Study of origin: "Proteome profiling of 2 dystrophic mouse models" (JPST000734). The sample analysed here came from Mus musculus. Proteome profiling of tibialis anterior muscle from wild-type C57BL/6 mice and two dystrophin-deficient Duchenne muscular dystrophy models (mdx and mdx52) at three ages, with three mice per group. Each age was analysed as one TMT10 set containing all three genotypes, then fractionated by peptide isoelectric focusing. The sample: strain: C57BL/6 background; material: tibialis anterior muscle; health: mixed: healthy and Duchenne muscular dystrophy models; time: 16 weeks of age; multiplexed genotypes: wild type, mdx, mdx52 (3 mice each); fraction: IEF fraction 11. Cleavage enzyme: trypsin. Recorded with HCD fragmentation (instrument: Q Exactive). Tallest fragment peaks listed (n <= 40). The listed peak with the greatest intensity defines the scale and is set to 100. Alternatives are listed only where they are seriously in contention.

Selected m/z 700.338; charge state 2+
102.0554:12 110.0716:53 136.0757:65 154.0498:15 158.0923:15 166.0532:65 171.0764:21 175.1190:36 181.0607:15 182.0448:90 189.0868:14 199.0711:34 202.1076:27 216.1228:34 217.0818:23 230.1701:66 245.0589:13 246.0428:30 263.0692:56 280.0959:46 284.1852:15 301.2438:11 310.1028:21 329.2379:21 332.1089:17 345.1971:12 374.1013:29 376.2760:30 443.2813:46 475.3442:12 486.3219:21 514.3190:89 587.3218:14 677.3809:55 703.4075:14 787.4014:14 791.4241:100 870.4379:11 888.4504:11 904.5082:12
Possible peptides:
1. (tmt)-VNAYNISENM(ox), 99%
Mods: a TMT 6/10/11-plex tag on the N-terminus and oxidation on M10; Elemental formula: C56[13C]4H95N14[15N]O21S; Bond coverage: 8 of 9; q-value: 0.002; Species: Mus musculus; Measured neutral mass: 1398.661 Da; Specificity: one end was not made by the enzyme
Labelled peaks: {"166.0532": "y1", "280.0959": "y2", "329.2379": "b1", "443.2813": "b2", "514.3190": "b3", "677.3809": "b4", "791.4241": "b5", "904.5082": "b6", "263.0692": "y2-17", "301.2438": "a1", "486.3219": "a3", "189.0868": "int(SE-28)", "199.0711": "int(SE-18)", "217.0818": "int(SE)", "102.0554": "imm. E", "136.0757": "imm. Y", "230.1701": "intact tag"}